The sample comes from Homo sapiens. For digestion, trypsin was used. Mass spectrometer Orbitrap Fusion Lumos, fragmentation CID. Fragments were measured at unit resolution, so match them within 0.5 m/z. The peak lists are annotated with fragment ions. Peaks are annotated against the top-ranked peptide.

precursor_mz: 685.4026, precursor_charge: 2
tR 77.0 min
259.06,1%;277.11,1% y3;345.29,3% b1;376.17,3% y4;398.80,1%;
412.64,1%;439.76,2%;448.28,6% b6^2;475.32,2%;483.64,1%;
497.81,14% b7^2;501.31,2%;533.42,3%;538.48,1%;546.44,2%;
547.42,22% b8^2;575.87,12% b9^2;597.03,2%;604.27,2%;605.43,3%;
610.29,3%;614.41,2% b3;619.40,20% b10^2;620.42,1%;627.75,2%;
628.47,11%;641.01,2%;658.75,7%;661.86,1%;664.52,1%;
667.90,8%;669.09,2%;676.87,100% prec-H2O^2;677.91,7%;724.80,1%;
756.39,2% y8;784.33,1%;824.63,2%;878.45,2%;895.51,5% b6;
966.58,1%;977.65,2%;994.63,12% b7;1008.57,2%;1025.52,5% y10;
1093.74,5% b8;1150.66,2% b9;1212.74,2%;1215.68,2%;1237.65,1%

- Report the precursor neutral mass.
  1368.791 Da, where the mass equals 2 times (m/z − 1.00728).

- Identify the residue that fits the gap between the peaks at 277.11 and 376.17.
  The interval measures 99.06 and matches valine (V), residue mass 99.07.

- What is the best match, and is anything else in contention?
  {"(tmt)-DRLPLAVVGSN": "very high, 99%"}